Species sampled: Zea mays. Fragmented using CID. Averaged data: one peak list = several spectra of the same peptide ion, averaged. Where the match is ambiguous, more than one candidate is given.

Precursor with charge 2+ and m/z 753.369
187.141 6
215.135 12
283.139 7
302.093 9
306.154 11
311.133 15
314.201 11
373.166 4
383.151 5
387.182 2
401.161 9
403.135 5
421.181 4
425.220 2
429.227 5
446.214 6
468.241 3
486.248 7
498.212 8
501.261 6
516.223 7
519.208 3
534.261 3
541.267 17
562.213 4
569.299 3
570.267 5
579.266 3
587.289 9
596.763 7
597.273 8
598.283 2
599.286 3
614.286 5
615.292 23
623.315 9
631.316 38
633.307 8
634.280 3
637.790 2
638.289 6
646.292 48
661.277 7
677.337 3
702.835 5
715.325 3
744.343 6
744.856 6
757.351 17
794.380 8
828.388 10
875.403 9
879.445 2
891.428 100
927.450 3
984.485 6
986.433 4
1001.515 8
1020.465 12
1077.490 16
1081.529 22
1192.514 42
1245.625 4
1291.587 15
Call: TLVN[+0.9840]GEPYPLDMR [99%]
Mods: deamidation on N4 | Elemental formula: C66H104N16O22S | Explained intensity: 68% | Order not shown by the fragments: M12-R13
Identified fragments: 187.14 a2, 215.14 b2, 302.09 internal N[+0.9840]GE, 306.15 y2, 314.20 b3, 401.16 internal VN[+0.9840]GE, 421.18 y3, 429.23 b4, 446.21 y7 2+, 468.24 b5-H2O, 486.25 b5, 534.26 y4, 587.29 a6, 596.76 y10 2+, 597.27 b6-H2O, 598.28 b6-H2O isotope, 614.29 y5-NH3, 615.29 b6, 631.32 y5, 637.79 y11-NH3 2+, 646.29 y11 2+, 702.84 y12 2+, 744.34 precursor-H2O 2+, 744.86 precursor-NH3 2+, 794.38 y6, 875.40 b8, 891.43 y7, 1020.47 y8, 1077.49 y9, 1192.51 y10, 1291.59 y11